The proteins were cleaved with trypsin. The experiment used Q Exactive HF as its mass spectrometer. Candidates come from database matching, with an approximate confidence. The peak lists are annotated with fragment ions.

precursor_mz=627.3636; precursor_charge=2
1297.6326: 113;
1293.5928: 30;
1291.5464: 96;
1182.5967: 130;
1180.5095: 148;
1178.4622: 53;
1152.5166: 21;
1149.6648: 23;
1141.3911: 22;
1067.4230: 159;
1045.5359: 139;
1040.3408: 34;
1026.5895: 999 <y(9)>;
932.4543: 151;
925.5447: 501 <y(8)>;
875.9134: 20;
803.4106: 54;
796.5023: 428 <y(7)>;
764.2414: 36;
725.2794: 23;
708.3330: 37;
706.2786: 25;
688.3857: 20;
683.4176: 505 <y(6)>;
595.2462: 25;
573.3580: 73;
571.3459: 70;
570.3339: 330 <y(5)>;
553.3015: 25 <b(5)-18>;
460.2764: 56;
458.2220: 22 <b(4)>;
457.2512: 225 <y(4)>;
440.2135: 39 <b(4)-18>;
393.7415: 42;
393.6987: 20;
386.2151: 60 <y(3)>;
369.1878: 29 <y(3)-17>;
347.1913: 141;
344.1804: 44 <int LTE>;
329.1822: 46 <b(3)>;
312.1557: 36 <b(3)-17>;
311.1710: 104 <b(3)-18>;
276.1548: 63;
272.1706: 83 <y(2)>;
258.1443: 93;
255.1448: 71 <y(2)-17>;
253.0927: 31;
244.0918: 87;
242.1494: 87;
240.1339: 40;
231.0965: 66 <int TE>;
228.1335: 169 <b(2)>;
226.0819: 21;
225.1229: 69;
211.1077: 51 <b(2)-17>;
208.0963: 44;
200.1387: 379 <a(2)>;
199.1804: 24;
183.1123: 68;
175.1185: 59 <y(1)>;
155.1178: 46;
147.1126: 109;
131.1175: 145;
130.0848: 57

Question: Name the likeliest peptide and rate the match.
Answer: NLTELILANPR - near certain
Further peaks fit a co-eluting peptide: LQNEVDHLEDDLLAEK [z=3] - y(1) at 147.1126, b(2) at 242.1494, y(2) at 276.1548, y(3) at 347.1913, y(4) at 460.2764, y(5) at 573.3580, y(6) at 688.3857, y(7) at 803.4106, y(8) at 932.4543, y(9) at 1045.5359, y(10) at 1182.5967